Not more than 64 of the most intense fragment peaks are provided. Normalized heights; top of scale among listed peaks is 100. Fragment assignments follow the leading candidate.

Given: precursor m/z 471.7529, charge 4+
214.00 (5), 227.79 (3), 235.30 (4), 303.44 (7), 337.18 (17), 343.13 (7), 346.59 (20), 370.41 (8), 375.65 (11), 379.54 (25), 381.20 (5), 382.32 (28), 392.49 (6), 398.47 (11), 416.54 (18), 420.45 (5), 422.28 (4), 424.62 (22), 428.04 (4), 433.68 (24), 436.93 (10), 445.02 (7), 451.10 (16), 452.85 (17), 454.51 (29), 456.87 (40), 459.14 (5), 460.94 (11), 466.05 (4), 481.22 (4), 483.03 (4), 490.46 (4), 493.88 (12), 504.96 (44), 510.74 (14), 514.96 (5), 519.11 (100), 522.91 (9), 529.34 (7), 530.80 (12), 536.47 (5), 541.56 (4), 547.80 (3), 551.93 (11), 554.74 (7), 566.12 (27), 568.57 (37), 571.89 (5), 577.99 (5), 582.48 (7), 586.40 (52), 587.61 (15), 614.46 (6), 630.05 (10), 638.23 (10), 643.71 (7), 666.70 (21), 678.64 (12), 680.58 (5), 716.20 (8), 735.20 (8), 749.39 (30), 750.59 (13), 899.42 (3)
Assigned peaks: 303.44 -> y2; 529.34 -> y4; 749.39 -> y6; 375.65 -> y6²⁺; 666.70 -> y10²⁺; 716.20 -> y11²⁺; 454.51 -> b2; 227.79 -> b2²⁺; 899.42 -> b5; 519.11 -> b6²⁺; 346.59 -> b6³⁺; 568.57 -> b7²⁺; 379.54 -> b7³⁺; 678.64 -> b9²⁺; 452.85 -> b9³⁺; 735.20 -> b10²⁺; 416.54 -> y3 or y7-NH3²⁺; 586.40 -> y5 or y9²⁺
Peptide call: [+229.1629]-SHVC[+57.0215]WHVYGLLQR
Certainty: 99%
Mods: a TMT 6/10/11-plex tag on the N-terminus and carbamidomethylation on C4 | Calculated mass: 1882.9827 Da | Mass error: -0.1 ppm | Explained intensity: 45% | Order taken from the database: S1-H2, C4-W5, Y8-G9, Q12-R13

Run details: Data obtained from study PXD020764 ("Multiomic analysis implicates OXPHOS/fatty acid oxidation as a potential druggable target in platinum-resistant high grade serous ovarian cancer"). Organism of origin: Homo sapiens. Paired high grade serous ovarian cancer cell lines taken from three patients before and after acquiring platinum resistance were treated with carboplatin (8 and 24 hours) or vehicle, in biological triplicate, and profiled by multiomics to find pathways linked to resistance. These runs are the acetylome of the cell lines, multiplexed as six TMT-10plex groups, each with a pooled bridge channel. Sample conditions: material: cells; health: high grade serous ovarian cancer; extract: acetyl-lysine peptide enrichment (acetylome); multiplexed conditions: cell line pairs (platinum-sensitive and resistant), carboplatin 8 h, 24 h or vehicle, plus bridge channel. Cleaved with trypsin. The instrument in this experiment was Orbitrap Fusion; ions were fragmented by CID. Fragment m/z values are accurate only to about 0.5.